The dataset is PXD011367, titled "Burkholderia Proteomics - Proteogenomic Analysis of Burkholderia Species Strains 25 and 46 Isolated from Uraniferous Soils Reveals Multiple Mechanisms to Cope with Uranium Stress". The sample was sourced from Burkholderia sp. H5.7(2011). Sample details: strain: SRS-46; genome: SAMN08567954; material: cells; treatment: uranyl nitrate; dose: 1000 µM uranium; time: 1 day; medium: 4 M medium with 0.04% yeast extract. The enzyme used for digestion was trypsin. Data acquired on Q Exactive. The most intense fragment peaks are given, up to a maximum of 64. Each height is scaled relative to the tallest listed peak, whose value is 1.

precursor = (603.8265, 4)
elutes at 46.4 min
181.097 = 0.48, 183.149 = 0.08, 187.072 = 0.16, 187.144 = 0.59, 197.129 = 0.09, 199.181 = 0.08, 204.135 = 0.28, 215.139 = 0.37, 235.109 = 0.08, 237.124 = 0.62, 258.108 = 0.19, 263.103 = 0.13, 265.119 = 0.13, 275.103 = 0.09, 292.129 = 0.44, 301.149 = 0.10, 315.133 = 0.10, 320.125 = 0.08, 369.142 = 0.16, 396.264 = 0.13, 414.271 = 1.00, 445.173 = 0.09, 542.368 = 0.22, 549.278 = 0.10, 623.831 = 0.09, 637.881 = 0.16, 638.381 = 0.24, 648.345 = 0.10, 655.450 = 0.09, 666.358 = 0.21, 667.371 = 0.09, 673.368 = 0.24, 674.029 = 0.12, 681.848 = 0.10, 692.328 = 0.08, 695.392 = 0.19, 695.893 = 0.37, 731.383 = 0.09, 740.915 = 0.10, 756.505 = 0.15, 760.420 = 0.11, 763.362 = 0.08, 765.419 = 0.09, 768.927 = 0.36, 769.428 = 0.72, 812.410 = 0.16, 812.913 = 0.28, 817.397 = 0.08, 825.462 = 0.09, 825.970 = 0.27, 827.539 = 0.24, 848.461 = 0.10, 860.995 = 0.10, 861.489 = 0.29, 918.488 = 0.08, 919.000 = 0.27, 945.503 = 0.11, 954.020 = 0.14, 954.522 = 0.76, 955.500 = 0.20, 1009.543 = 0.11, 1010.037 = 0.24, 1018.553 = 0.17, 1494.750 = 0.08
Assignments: 187.144 [a2], 197.129 [b2-18], 204.135 [y2], 215.139 [b2], 258.108 [ADA internal], 315.133 [QAD internal], 396.264 [y4-18], 414.271 [y4], 542.368 [y5], 637.881 [y11(2+)], 638.381 [y11(2+)+i], 655.450 [y6], 692.328 [b6], 695.392 [y12(2+)], 756.505 [y7], 760.420 [y13-17(2+)], 763.362 [b7], 768.927 [y13(2+)], 825.462 [y14(2+)], 827.539 [y8], 860.995 [y15(2+)], 918.488 [y16(2+)], 945.503 [y17-17(2+)], 954.020 [y17(2+)], 1009.543 [y18-17(2+)], 1010.037 [y18-17(2+)+i]
Proposed peptides:
1) ITYQADALFDFD[Carbamidomethyl]KATLKPLGK - 0.55
2) ITYQADALFDFDK[Carbamidomethyl]ATLKPLGK - 0.15
Localization is not certain.
Measured neutral mass: 2411.277 Da